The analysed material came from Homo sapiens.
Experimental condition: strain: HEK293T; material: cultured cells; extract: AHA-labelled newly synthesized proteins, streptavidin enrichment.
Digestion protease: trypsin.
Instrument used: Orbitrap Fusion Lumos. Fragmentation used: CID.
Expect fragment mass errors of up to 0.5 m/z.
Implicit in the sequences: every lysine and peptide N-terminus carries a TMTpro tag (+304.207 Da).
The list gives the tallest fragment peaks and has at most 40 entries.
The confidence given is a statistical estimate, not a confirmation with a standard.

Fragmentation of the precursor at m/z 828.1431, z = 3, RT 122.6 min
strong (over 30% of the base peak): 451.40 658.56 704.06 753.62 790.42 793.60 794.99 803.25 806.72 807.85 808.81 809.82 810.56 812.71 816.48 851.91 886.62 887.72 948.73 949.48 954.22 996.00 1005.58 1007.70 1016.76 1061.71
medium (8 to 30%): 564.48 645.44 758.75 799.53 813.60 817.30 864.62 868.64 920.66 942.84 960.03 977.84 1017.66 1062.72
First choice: QFQADLQTAVVIANDIK - near certain
Mods: only the fixed ones; Formula: C99[13C]14H186N24[15N]4O33; Calculated mass: 2481.4088 Da; Bonds covered: 8 of 16; Neutral mass: 2481.407 Da
Annotation: 451.40 y1 | 564.48 y2 | 793.60 y4 | 864.62 y5 | 977.84 y6 | 794.99 y12(2+) | 1007.70 b6 | 704.06 b10(2+) | 753.62 b11(2+) | 960.03 b15(2+) | 1016.76 b16(2+) | 645.44 b9-H2O(2+)